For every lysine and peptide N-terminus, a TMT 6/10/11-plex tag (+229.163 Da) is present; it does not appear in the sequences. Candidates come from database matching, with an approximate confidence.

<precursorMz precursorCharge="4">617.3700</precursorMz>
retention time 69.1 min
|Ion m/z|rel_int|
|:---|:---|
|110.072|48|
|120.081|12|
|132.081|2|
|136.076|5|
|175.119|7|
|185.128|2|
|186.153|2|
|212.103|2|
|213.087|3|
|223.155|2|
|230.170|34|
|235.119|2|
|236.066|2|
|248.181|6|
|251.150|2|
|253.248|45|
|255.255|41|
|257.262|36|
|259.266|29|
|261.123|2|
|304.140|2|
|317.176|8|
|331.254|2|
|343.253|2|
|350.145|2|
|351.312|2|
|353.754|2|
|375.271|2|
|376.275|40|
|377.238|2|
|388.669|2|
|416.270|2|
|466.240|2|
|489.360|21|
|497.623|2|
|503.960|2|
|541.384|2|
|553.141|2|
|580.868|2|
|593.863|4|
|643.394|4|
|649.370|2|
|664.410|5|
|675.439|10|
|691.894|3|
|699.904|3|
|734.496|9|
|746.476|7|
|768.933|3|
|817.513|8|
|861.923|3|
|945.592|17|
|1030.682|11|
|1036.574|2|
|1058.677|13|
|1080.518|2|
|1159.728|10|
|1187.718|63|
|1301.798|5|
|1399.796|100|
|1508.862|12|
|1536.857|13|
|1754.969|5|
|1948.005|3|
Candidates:
1) FKPNLEPDHLAAWLK | 99%
Modifications: only the fixed ones; Chemical formula: C109[13C]12H187N24[15N]3O27; Precursor mass error: +4.3 ppm; Matched intensity: 64%; Backbone bonds with an ion: 12 of 14; Neutral mass: 2465.451 Da; Peptide ends: one end was not made by the enzyme
Peak annotations:
- b8, 1399.796
- b6, 1187.718
- Imm-H, 110.072
- y1, 376.275
- cleaved tag, 230.170
- y2, 489.360
- b4, 945.592
- b5, 1058.677
- b9, 1536.857
- Imm-F, 120.081
- a9, 1508.862
- a5, 1030.682
- y3, 675.439
- a6, 1159.728
- b2, 734.496
- y5, 817.513
- y4, 746.476
- b9++, 768.933
- PD internal, 213.087
- b8-NH3++, 691.894
- b1, 377.238
- HL internal, 251.150
- PDH internal, 350.145
- LA internal, 185.128
- PN internal, 212.103
- HL-CO internal, 223.155

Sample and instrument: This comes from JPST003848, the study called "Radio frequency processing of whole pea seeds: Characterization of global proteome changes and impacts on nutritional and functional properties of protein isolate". Organism: Lathyrus oleraceus subsp. oleraceus. The sample: material: seed protein isolate. Protease for the digest: trypsin. Instrument: Q Exactive.